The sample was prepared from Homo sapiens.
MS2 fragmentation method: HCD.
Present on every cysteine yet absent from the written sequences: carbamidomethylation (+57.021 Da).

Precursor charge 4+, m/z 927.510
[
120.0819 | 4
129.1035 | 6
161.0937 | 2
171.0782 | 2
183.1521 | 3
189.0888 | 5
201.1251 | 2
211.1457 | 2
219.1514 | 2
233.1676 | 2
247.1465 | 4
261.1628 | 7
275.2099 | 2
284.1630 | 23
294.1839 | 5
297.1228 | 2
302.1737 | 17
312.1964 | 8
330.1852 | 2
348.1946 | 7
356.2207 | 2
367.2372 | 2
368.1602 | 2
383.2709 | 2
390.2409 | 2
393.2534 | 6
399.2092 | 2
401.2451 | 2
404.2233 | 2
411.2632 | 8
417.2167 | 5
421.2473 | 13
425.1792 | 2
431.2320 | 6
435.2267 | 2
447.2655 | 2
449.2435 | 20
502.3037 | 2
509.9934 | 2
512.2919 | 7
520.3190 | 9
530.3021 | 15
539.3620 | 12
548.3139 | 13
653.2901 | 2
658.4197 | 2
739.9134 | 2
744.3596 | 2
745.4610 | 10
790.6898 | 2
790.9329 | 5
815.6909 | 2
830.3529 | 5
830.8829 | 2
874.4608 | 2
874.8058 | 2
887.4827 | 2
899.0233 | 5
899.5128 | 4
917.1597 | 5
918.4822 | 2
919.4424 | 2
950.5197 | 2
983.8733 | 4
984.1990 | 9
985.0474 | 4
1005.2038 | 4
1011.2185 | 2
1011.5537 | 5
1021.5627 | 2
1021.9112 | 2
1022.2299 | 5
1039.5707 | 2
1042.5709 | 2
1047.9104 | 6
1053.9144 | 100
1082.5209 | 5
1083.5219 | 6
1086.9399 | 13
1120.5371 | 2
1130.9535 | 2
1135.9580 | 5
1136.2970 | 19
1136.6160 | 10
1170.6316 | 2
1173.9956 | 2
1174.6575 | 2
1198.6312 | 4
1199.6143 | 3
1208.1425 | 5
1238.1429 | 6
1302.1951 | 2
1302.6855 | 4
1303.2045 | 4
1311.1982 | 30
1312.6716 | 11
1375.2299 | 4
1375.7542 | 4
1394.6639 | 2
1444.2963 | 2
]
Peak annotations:
mz,ion
275.21,y2
745.46,y6
899.02,y16^2
985.05,y18^2
1042.57,y19^2
1198.63,y23^2
1311.20,y25^2
874.46,y25^3
1375.23,y26^2
917.16,y26^3
983.87,y28^3
1021.56,y29^3
1053.91,y30^3
1086.94,y31^3
1135.96,y32^3
189.09,b2
302.17,b3
449.24,b4
548.31,b5
129.10,y1-H2O
1302.20,y25-H2O^2
1302.69,y25-NH3^2
171.08,b2-H2O
284.16,b3-H2O
431.23,b4-H2O
530.30,b5-H2O
161.09,a2
421.25,a4
520.32,a5
183.15,int. PL-CO
201.13,int. SL
211.15,int. PL
219.15,int. FV-CO
233.17,int. LF-CO
247.15,int. FV
261.16,int. LF
294.18,int. PLT-H2O
312.20,int. PLT
330.19,int. SLF-H2O
348.19,int. SLF
411.26,int. VPLT
447.27,int. SLFV
539.36,int. PLTVK
120.08,immonium F
984.20,y28^3 13C
Match: TSLFVPLTVKPQGPSADGDVGAELTRPLDKNEVKK
Estimated confidence: 90%
Mods: none
Molecular formula: C164H272N44O53
Calculated monoisotopic mass: 3705.9941 Da
Intensity explained: 68%
Source protein: ATP-dependent RNA helicase SUPV3L1, mitochondrial (SUPV3L1, Q8IYB8)
Protein's organism: Homo sapiens
Stretches of unproven order: T1-S2, T8-V9, P11-Q12, G13-A16, G18-D19, V20-D29, K30-V33